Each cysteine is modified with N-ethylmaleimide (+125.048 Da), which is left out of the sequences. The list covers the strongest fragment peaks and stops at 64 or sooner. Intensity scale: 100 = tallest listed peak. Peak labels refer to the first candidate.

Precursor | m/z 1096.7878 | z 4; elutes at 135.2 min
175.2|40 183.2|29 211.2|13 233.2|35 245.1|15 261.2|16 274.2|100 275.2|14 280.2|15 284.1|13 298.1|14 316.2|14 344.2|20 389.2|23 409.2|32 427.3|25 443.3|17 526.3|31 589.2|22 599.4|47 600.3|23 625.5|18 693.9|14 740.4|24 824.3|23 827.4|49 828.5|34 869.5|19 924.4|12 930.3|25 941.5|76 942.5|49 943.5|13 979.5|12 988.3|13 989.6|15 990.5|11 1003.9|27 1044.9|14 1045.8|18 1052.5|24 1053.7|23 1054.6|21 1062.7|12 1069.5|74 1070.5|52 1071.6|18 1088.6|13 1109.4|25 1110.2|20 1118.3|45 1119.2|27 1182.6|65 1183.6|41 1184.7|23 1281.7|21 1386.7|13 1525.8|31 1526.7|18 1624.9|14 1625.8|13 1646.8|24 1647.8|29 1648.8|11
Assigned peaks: y1 +R = 175.2, y2 +V = 274.2, y3 +D = 389.2, y5 +PI = 599.4, y6 +C = 827.4, y7 +N = 941.5, y8 +Q = 1069.5, y9 +I = 1182.6, y10 +V = 1281.7, y12 +DE = 1525.8, y13 +V = 1624.9, b2 +FL = 261.2, b9 = 1088.6, b14 = 1646.8, b14^2 = 824.3, b16^2 +PD = 930.3, b19^2 +FTQ = 1118.3, y7-NH3 = 924.4, y8-NH3 = 1052.5, b5-H2O = 526.3, a2 = 233.2, y5 M+1 = 600.3, y7 M+1 = 942.5, y8 M+1 = 1070.5, y9 M+1 = 1183.6, y12 M+1 = 1526.7, y13 M+1 = 1625.8, b14 M+1 = 1647.8
Match: FLGPEIFFHPEFANPDFTQPISEVVDEVIQNCPIDVR
Posterior probability: 99%
Modifications: only the fixed ones | Chemical formula: C203H295N47O60S | Calculated mass: 4383.1198 Da | Precursor mass error: +0.5 ppm | Share of listed intensity explained: 60% | Backbone bonds with an ion: 16 of 36 | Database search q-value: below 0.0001

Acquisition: The study covers Homo sapiens and Mus musculus. Recorded for this sample: extract: in-gel tryptic digest. For digestion, trypsin was used. The peptide ions were fragmented by HCD; the mass spectrometer was Orbitrap Fusion Lumos. Fragment tolerance: 0.5 m/z.